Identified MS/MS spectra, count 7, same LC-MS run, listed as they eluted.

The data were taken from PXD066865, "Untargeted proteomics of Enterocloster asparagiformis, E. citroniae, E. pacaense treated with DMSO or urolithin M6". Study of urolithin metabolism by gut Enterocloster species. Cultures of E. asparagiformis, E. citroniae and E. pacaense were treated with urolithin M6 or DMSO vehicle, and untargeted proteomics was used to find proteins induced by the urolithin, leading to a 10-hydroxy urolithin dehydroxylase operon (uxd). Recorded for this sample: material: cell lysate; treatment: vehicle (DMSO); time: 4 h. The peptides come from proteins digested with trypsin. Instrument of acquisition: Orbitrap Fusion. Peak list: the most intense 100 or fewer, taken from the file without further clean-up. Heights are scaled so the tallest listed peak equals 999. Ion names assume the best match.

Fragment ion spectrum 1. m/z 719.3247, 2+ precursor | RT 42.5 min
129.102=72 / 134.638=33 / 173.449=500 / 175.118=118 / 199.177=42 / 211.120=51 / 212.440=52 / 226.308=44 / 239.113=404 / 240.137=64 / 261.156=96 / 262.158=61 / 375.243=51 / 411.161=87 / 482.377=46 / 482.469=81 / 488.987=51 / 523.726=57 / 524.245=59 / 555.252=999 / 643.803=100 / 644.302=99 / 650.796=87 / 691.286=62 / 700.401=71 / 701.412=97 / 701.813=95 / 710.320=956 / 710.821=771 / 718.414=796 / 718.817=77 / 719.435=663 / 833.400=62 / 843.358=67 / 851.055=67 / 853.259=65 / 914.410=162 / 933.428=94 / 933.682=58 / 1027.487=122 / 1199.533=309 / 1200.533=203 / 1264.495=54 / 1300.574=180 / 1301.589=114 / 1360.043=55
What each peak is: y1 (175.118) | y6 (843.358) | y7 (914.410) | y8 (1027.487) | y10 (1199.533) | y11 (1300.574) | y11^2 (650.796) | b2 (239.113) | b4 (411.161) | b5 (524.245) | a2 (211.120) | prec-H2O^2 (710.320) | prec-H2O^2+i (710.821) | y10+i (1200.533) | y11+i (1301.589)
First choice: HTGDLATYC[+58.0055]KDR
Confidence: 90%

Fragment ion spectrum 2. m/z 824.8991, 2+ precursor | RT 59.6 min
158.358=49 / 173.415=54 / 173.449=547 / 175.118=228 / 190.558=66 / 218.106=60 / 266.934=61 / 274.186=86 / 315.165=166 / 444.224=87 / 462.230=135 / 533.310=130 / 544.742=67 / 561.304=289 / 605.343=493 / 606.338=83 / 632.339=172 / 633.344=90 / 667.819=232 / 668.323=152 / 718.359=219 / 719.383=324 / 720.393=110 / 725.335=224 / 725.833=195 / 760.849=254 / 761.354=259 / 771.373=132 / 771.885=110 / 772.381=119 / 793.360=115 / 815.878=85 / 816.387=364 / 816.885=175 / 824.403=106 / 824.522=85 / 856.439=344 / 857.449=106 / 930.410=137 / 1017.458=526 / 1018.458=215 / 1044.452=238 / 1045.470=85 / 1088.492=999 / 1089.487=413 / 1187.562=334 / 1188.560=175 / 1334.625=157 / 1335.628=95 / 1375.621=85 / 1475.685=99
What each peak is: y1 (175.118) | y2 (274.186) | y5 (605.343) | y6 (719.383) | y7 (856.439) | y8 (1017.458) | y9 (1088.492) | y9^2 (544.742) | y10 (1187.562) | y11 (1334.625) | y11^2 (667.819) | y12^2 (725.335) | y13^2 (760.849) | b3 (315.165) | b4 (462.230) | b5 (561.304) | b6 (632.339) | b7 (793.360) | b8 (930.410) | b9 (1044.452) | b12 (1375.621) | b4-H2O (444.224) | a5 (533.310) | prec-NH3^2 (816.387) | b6+i (633.344) | y11^2+i (668.323) | y6+i (720.393) | y12^2+i (725.833) | y13^2+i (761.354) | prec-NH3^2+i (816.885) | y7+i (857.449) | y8+i (1018.458) | y9+i (1089.487) | y10+i (1188.560) | y11+i (1335.628)
First choice: KADFVAC[+58.0055]HNPAYVR
Confidence: 90%

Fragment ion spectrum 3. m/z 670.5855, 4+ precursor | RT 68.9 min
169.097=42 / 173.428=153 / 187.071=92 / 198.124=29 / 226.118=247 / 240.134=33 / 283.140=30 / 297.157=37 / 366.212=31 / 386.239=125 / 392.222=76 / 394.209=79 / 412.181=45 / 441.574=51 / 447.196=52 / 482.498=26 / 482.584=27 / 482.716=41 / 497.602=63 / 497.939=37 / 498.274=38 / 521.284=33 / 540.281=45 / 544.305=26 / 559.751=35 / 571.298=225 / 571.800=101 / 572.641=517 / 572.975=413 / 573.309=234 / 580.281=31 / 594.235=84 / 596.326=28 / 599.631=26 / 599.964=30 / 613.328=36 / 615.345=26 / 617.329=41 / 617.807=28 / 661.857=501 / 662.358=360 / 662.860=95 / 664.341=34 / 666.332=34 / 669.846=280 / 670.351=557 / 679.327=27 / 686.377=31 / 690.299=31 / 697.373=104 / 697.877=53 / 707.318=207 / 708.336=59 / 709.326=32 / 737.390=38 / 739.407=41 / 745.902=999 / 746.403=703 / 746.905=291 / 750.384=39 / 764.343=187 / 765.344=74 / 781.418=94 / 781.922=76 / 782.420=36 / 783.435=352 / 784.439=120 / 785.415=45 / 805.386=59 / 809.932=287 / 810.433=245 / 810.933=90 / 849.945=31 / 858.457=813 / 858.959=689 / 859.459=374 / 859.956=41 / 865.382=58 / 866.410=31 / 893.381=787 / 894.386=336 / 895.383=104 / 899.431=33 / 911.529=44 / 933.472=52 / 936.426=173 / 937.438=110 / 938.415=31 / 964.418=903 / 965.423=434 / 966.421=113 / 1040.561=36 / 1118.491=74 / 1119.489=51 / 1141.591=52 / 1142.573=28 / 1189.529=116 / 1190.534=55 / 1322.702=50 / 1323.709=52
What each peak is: y4 (386.239) | y6 (544.305) | y7 (615.345) | y8 (686.377) | y9 (783.435) | y9^2 (392.222) | y10 (911.529) | y11 (1040.561) | y13^2 (613.328) | y14 (1322.702) | y14^2 (661.857) | y14^3 (441.574) | y15^2 (697.373) | y16^2 (745.902) | y16^3 (497.602) | y17^2 (781.418) | y17^3 (521.284) | y18^2 (809.932) | y18^3 (540.281) | y19^2 (858.457) | y19^3 (572.641) | y20^3 (596.326) | b4 (594.235) | b5 (707.318) | b6 (764.343) | b7 (893.381) | b7^2 (447.196) | b8 (964.418) | b8^2 (482.716) | b10 (1118.491) | b10^2 (559.751) | b11 (1189.529) | y16-NH3^2 (737.390) | y19-NH3^2 (849.945) | b5-NH3 (690.299) | a5 (679.327) | a7 (865.382) | a8 (936.426) | prec-NH3^4 (666.332) | internal-AP (169.097) | internal-GE (187.071) | internal-APG (226.118) | internal-APA (240.134) | internal-APN (283.140) | internal-APGA (297.157) | internal-PGAPA (394.209) | internal-PNAE (412.181) | y16^3+i (497.939) | y16^3+2i (498.274) | y19^3+i (572.975) | y19^3+2i (573.309) | y14^2+i (662.358) | y14^2+2i (662.860) | y15^2+i (697.877) | y16^2+i (746.403) | y16^2+2i (746.905) | b6+i (765.344) | y17^2+i (781.922) | y17^2+2i (782.420) | y9+i (784.439) | y18^2+i (810.433) | y18^2+2i (810.933) | y19^2+i (858.959) | y19^2+2i (859.459) | y19^2+3i (859.956) | b7+i (894.386) | b7+2i (895.383) | a8+i (937.438) | b8+i (965.423) | b8+2i (966.421) | b10+i (1119.489) | b11+i (1190.534) | y14+i (1323.709)
First choice: RFEC[+58.0055]IGEAPGAPAPNAEKPAASAPAAK
Confidence: 90%

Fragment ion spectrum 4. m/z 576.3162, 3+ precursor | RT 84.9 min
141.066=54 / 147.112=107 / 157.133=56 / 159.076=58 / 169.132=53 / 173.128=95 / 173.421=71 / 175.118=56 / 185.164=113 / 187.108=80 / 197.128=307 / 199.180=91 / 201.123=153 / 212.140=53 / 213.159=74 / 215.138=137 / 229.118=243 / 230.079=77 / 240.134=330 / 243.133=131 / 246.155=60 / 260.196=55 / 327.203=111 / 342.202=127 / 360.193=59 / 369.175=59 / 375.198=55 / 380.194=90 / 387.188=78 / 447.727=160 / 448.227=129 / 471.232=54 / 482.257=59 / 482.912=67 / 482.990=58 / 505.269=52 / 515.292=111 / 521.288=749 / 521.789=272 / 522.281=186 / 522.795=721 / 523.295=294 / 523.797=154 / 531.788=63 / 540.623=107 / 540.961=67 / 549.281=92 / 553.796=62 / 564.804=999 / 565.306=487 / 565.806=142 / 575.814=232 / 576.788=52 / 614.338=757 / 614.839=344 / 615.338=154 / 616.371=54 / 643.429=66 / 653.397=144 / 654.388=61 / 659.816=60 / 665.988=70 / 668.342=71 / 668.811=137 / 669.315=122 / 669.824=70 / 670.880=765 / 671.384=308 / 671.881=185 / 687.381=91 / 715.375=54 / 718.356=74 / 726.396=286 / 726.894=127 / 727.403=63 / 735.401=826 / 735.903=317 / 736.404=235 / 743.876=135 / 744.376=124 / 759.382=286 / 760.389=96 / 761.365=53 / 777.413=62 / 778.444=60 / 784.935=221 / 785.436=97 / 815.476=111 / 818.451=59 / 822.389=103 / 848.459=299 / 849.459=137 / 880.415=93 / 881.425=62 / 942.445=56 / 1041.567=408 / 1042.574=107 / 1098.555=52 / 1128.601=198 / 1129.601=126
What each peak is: y1 (147.112) | y2 (260.196) | y5 (643.429) | y7 (815.476) | y9 (1041.567) | y9^2 (521.288) | y10 (1128.601) | y10^2 (564.804) | y11^2 (614.338) | y12^2 (670.880) | y13^2 (735.401) | y14^2 (784.935) | b2 (159.076) | b4 (387.188) | y13-H2O^2 (726.396) | b2-H2O (141.066) | b3-H2O (240.134) | b4-H2O (369.175) | b5-H2O (482.257) | b13-H2O^2 (668.342) | internal-TV-CO (173.128) | internal-LV-CO (185.164) | internal-VS (187.108) | internal-TV (201.123) | internal-LV (213.159) | internal-EL-CO (215.138) | internal-VE (229.118) | internal-EL (243.133) | internal-VEL (342.202) | y9^2+i (521.789) | y10^2+i (565.306) | y10^2+2i (565.806) | y11^2+i (614.839) | y11^2+2i (615.338) | y12^2+i (671.384) | y12^2+2i (671.881) | y13-H2O^2+i (726.894) | y13^2+i (735.903) | y13^2+2i (736.404) | y14^2+i (785.436) | y9+i (1042.574) | y10+i (1129.601)
First choice: GTVELVSPEGDRINLK
Confidence: 99%
Cleavages seen: 10 of 15
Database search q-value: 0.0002
Order taken from the database: G1-T2, P8-E9, G10-D11, R12-N14

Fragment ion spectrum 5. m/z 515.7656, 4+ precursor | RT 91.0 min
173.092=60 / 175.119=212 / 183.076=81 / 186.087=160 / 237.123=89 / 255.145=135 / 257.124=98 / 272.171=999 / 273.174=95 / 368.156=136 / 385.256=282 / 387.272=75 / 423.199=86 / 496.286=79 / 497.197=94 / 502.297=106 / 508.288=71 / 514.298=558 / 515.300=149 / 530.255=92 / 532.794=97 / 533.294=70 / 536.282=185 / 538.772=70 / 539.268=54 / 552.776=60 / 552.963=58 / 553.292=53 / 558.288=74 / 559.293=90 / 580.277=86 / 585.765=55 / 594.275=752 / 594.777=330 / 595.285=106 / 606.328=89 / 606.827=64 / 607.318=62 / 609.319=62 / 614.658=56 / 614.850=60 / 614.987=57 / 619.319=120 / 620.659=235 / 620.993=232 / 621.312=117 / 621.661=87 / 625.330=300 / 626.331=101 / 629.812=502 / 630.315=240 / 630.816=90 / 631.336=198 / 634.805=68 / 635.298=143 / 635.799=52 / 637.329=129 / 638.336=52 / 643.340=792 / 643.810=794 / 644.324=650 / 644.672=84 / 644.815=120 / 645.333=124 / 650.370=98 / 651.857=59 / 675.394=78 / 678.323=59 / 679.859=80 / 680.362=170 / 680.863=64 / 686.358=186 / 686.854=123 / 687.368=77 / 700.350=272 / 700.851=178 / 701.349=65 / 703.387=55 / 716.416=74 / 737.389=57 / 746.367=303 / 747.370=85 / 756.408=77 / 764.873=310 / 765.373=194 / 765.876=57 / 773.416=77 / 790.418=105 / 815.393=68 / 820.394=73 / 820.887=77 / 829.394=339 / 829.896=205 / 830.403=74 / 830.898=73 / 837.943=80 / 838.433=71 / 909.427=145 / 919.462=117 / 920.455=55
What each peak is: y1 (175.119) | y2 (272.171) | y3 (385.256) | y5 (643.340) | y10^2 (651.857) | y12^2 (773.416) | y13^2 (837.943) | y15^3 (620.659) | y2-NH3 (255.145) | y4-H2O (496.286) | y5-H2O (625.330) | b2-H2O (183.076) | b4-H2O (368.156) | b5-H2O (497.197) | b10-H2O^2 (594.275) | b11-H2O^2 (643.810) | b12-H2O^2 (700.350) | b13-H2O^2 (764.873) | b14-H2O^2 (829.394) | a2 (173.092) | internal-GQ (186.087) | internal-AGQ (257.124) | y2+i (273.174) | b10-H2O^2+i (594.777) | y15^3+i (620.993) | y5-H2O+i (626.331) | b12-H2O^2+i (700.851) | b12-H2O^2+2i (701.349) | b13-H2O^2+i (765.373) | b13-H2O^2+2i (765.876) | b14-H2O^2+i (829.896) | b14-H2O^2+2i (830.403) | b14-H2O^2+3i (830.898)
First choice: EAGQEDKYRQVLEEIPR
Confidence: 99%
Cleavages seen: 8 of 16
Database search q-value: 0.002
Order taken from the database: E1-A2, G3-Q4, D6-K7, Y8-L12

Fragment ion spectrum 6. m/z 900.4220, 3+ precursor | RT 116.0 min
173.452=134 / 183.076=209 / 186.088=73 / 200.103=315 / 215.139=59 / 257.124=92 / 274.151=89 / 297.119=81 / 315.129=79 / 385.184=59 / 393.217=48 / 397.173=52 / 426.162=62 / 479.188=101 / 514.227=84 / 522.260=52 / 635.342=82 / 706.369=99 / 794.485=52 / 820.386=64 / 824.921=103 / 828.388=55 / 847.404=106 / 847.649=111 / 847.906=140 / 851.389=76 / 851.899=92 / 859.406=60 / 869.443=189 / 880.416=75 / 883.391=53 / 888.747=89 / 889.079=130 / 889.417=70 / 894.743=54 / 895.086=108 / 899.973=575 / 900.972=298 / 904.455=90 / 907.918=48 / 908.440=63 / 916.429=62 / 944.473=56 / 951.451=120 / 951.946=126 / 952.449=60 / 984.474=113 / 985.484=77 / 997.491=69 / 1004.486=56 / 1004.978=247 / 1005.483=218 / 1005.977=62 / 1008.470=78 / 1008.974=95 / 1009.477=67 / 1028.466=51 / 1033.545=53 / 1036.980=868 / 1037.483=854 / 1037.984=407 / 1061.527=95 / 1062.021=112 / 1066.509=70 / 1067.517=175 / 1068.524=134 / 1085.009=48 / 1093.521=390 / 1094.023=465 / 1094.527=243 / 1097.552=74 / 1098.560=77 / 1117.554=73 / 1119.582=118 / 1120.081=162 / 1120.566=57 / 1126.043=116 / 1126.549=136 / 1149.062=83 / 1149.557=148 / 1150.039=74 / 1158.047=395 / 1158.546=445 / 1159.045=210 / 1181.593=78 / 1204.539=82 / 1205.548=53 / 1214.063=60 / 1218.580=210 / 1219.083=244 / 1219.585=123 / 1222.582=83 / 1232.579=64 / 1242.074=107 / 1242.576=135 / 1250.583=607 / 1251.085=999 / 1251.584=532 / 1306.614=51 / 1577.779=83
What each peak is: y3 (393.217) | y4 (522.260) | y5 (635.342) | y7 (869.443) | y8 (984.474) | y9 (1097.552) | y14^2 (851.389) | y16^2 (951.451) | y17^2 (1008.470) | y18^2 (1036.980) | y19^2 (1093.521) | y20^2 (1158.047) | y22^2 (1250.583) | b2 (200.103) | b3 (257.124) | b4 (385.184) | b5 (514.227) | y18-CH4SO^2 (1004.978) | y18-NH3^2 (1028.466) | y19-CH4SO^2 (1061.527) | y19-NH3^2 (1085.009) | y20-CH4SO^2 (1126.043) | y22-CH4SO^2 (1218.580) | y22-NH3^2 (1242.074) | b2-NH3 (183.076) | prec-NH3^3 (894.743) | internal-QG (186.088) | internal-GQE-H2O (297.119) | internal-GQE (315.129) | y16^2+i (951.946) | y16^2+2i (952.449) | y8+i (985.484) | y18-CH4SO^2+i (1005.483) | y18-CH4SO^2+2i (1005.977) | y17^2+i (1008.974) | y17^2+2i (1009.477) | y18^2+i (1037.483) | y18^2+2i (1037.984) | y19-CH4SO^2+i (1062.021) | y19^2+i (1094.023) | y19^2+2i (1094.527) | y9+i (1098.560) | y20-CH4SO^2+i (1126.549) | y20^2+i (1158.546) | y20^2+2i (1159.045) | y22-CH4SO^2+i (1219.083) | y22-CH4SO^2+2i (1219.585) | y22-NH3^2+i (1242.576) | y22^2+i (1251.085) | y22^2+2i (1251.584)
First choice: AQGQEIGNSLC[+58.0055]EADKLDYALEM[+15.9949]VK
Confidence: 90%

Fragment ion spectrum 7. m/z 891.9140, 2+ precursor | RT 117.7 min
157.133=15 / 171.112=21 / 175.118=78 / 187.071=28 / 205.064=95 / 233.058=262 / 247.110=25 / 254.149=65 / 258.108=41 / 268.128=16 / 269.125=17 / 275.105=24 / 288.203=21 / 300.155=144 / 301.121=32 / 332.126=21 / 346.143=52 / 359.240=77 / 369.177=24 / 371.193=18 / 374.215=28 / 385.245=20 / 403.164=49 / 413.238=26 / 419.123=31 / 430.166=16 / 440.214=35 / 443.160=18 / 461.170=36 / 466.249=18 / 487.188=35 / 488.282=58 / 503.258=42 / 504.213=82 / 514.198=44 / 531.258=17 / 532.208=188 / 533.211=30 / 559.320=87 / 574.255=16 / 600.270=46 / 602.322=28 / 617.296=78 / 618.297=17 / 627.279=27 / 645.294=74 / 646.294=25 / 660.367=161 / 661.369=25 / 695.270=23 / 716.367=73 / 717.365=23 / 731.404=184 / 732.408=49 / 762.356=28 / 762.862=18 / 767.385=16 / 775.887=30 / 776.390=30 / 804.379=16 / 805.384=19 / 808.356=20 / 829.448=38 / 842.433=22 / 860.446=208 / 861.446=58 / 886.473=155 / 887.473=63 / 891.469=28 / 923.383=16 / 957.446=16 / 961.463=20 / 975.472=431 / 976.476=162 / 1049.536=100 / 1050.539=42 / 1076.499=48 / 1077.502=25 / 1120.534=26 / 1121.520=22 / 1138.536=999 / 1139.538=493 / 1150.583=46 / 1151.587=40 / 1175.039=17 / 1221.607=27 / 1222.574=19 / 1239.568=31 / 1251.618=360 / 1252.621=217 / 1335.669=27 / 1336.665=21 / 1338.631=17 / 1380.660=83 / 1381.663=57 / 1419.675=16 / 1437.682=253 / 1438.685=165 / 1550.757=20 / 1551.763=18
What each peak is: y1 (175.118) | y2 (288.203) | y3 (359.240) | y4 (488.282) | y5 (559.320) | y6 (660.367) | y7 (731.404) | y8 (860.446) | y9 (975.472) | y10 (1138.536) | y11 (1251.618) | y12 (1380.660) | y13 (1437.682) | y14 (1550.757) | y14^2 (775.887) | b2 (233.058) | b3 (346.143) | b4 (403.164) | b5 (532.208) | b6 (645.294) | b7 (808.356) | b8 (923.383) | y8-H2O (842.433) | y10-H2O (1120.534) | y13-H2O (1419.675) | b5-H2O (514.198) | b6-H2O (627.279) | a2 (205.064) | a5 (504.213) | a6 (617.296) | internal-GE (187.071) | internal-C[+58.0055]I-CO (247.110) | internal-C[+58.0055]I (275.105) | internal-IGE (300.155) | internal-C[+58.0055]IG (332.126) | internal-IGEI (413.238) | internal-C[+58.0055]IGE (461.170) | b5+i (533.211) | a6+i (618.297) | b6+i (646.294) | y6+i (661.369) | y7+i (732.408) | y14^2+i (776.390) | y8+i (861.446) | y9+i (976.476) | y10+i (1139.538) | y11+i (1252.621) | y12+i (1381.663) | y13+i (1438.685) | y14+i (1551.763)
First choice: AC[+58.0055]IGEIYDEATAEAIR
Confidence: 90%
Probable co-eluting peptide: LGSSGFQQGVDYVNATYGLNVEAQR, 3+, precursor 891.77. Ions: b2 (171.112) | y3 (374.215) | y4 (503.258) | y5 (602.322) | y6 (716.367) | b8 (805.384) | y7 (829.448) | y8 (886.473) | y9 (1049.536) | b11 (1076.499) | y10 (1150.583) | b12 (1239.568) | y12 (1335.669) | b13 (1338.631)